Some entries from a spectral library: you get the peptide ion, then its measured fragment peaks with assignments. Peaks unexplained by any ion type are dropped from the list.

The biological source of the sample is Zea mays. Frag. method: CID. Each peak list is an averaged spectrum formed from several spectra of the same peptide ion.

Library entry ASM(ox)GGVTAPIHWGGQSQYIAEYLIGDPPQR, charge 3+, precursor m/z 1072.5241
400.23 50 y3
497.27 999 y4
519.21 114 b6
612.30 278 y5
620.27 90 b7
669.32 837 y6
691.31 107 b8
782.41 424 y7
832.87 180 b17-17^2
841.39 52 b17^2
895.49 192 y8
922.91 258 b18^2
979.44 133 b19^2
979.96 233 b19^2 iso1
1014.96 118 b20^2
1038.48 128 b11
1058.55 177 y9
1059.55 194 y9 iso1
1161.03 38 b22^2
1161.52 102 b22^2 iso1
1162.02 200 b22^2 iso2
1187.59 55 y10
1217.57 155 b23^2
1258.62 112 y11
1263.11 97 y22^2
1274.10 139 b24^2
1302.61 72 b25^2
1349.18 86 y24^2
1349.66 119 y24^2 iso1
1360.12 84 b26^2
Estimated probability: 99%

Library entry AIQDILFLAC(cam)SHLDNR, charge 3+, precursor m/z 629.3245
289.15 124 y2
313.18 163 b3
342.20 80 internal DIL
404.18 106 y3
428.21 389 b4
486.72 206 y8^2
489.27 221 internal DILF
517.26 218 y4
541.29 199 b5
543.25 530 y9^2
607.78 84 y10-18^2
616.78 677 y10^2
654.33 158 y5
654.37 60 b6
673.33 999 y11^2
729.87 292 y12^2
741.36 256 y6
783.42 73 b7-18
787.38 725 y13^2
790.39 145 b14-18^2
801.45 91 b7
842.90 225 y14-17^2
851.41 622 y14^2
901.38 440 y7
972.42 797 y8
1085.51 266 y9
1232.58 265 y10
Estimated probability: 99%

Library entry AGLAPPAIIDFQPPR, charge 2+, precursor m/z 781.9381
242.15 49 b3
285.19 30 a4
313.18 39 b4
369.22 35 y3
382.24 27 a5
410.23 41 b5
577.31 32 y10^2
607.34 24 internal PPAIID
625.84 999 y11^2
644.34 56 y5
661.36 51 y12^2
691.40 52 b8
759.37 56 y6
772.93 16 precursor-18^2
872.45 87 y7
985.53 48 y8
1056.57 32 y9
1153.62 100 y10
1250.67 159 y11
Estimated probability: 99%